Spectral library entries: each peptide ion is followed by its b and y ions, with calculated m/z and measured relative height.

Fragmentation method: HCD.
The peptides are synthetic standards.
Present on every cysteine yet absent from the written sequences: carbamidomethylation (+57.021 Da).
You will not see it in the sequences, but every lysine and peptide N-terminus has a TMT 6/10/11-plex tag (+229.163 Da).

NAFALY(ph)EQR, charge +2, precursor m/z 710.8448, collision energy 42
(175.12,99) y1, (303.18,97) y2, (344.21,88) b1, (415.25,69) b2, (432.22,11) y3, (562.32,73) b3, (633.36,100) b4, (675.25,8) y4
(746.44,48) b5, (788.33,9) y5, (859.37,13) y6, (989.47,9) b6, (1006.44,7) y7, (1077.48,8) y8, (1118.51,3) b7

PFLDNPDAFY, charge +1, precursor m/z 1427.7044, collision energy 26
(474.29,13) b2, (587.38,21) b3, (612.27,3) y5, (702.40,100) b4, (726.31,3) y6, (816.45,87) b5, (913.50,9) b6, (1028.53,68) b7
(1099.56,52) b8, (1246.63,70) b9

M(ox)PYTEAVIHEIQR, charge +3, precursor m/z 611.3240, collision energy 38
(175.12,25) y1, (303.18,7) y2, (341.69,64) y5^2+, (377.21,32) b1, (398.23,16) y6^2+, (416.26,32) y3, (447.76,4) y7^2+, (483.28,5) y8^2+
(545.30,57) y4, (637.32,14) b3, (644.33,2) b9^2+, (682.36,100) y5, (708.86,2) b10^2+, (728.38,4) y12^2+, (738.37,13) b4, (795.45,54) y6
(867.41,22) b5, (894.52,19) y7, (938.45,24) b6, (965.55,9) y8, (1037.52,10) b7, (1094.60,5) y9, (1195.64,3) y10

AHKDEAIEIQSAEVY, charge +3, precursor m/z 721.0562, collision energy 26
(182.08,17) y1, (281.15,22) y2, (410.19,2) y3, (455.78,3) b4^2+, (520.30,3) b5^2+, (555.82,5) b6^2+, (612.36,18) b7^2+, (676.88,52) b8^2+
(733.42,50) b9^2+, (797.45,56) b10^2+, (840.97,18) b11^2+, (876.49,24) b12^2+, (941.01,100) b13^2+, (990.54,6) b14^2+

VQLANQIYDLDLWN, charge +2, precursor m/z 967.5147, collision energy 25
(133.06,1) y1, (319.14,67) y2, (329.24,8) b1, (432.22,9) y3, (457.30,9) b2, (547.25,6) y4, (570.38,14) b3, (641.42,28) b4
(660.34,2) y5, (755.46,17) b5, (775.36,2) y6, (883.52,54) b6, (938.43,4) y7, (996.60,100) b7, (1159.67,29) b8, (1274.69,33) b9
(1387.78,24) b10, (1502.81,43) b11, (1615.89,54) b12

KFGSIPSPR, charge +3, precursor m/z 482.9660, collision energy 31
(175.12,25) y1, (228.63,5) y4^2+, (272.17,9) y2, (294.22,25) b1^2+, (359.20,2) y3, (367.75,12) b2^2+, (396.26,9) b3^2+, (439.78,46) b4^2+
(456.26,42) y4, (496.32,100) b5^2+, (544.85,7) b6^2+, (569.34,6) y5, (587.43,2) b1, (588.36,98) b7^2+, (636.89,14) b8^2+, (656.37,7) y6
(713.39,14) y7, (860.46,23) y8, (878.55,4) b4, (991.63,9) b5